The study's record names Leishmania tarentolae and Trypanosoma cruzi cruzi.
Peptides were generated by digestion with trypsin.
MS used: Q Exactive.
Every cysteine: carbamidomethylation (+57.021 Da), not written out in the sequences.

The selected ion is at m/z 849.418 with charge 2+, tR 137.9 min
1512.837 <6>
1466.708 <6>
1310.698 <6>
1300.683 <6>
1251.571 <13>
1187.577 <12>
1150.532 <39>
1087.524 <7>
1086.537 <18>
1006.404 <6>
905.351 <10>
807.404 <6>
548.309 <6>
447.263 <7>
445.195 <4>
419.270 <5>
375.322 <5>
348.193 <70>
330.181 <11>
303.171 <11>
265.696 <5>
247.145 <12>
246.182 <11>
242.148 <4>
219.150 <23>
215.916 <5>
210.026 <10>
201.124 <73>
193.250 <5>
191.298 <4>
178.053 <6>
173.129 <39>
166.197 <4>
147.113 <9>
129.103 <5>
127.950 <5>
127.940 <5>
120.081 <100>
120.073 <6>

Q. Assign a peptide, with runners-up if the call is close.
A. {"SLFVTPMDM[Oxidation]WLDVK": 0.90, "SLFVTPM[Oxidation]DMWLDVK": 0.10}
The peaks do not settle the modification site.

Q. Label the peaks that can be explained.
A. 120.081 immonium F, 201.124 b2, 348.193 b3, 173.129 a2, 1150.532 y9, 219.150 FV-CO internal, 1086.537 y9-CH4SO, 1251.571 y10, 247.145 FV internal, 1187.577 y10-CH4SO, 246.182 y2, 330.181 b3-H2O, 147.113 y1, 447.263 b4, 807.404 y6, 548.309 b5, 129.103 y1-H2O

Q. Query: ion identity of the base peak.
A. The peak at m/z 120.081 is assigned to immonium F, which represents the immonium ion of phenylalanine.